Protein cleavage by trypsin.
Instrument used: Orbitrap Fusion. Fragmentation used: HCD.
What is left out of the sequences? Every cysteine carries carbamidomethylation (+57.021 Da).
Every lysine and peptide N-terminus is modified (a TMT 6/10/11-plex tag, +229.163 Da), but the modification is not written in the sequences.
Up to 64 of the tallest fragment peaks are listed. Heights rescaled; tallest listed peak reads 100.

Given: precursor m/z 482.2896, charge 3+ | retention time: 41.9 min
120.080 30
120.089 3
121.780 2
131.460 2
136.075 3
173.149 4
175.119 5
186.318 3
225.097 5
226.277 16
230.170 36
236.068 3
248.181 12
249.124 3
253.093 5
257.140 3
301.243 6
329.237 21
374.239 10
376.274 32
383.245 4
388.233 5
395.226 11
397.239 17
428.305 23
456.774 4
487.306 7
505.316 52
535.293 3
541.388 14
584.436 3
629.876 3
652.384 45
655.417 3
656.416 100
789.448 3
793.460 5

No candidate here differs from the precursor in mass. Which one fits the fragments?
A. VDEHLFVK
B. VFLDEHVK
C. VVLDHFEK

VVLDHFEK (C). b and y ions matched: 3 for A, 3 for B and 11 for C.

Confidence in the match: 99%
Fragment ions:
376.274	y(1)
505.316	y(2)
652.384	y(3)
789.448	y(4)
395.226	y(4)²⁺
329.237	b(1)
428.305	b(2)
541.388	b(3)
656.416	b(4)
397.239	b(5)²⁺
535.293	b(7)²⁺
487.306	y(2)-H2O
388.233	b(5)-H2O²⁺
301.243	a(1)
225.097	int(DH-CO)
253.093	int(DH)
120.080	imm(F)
230.170	cleaved tag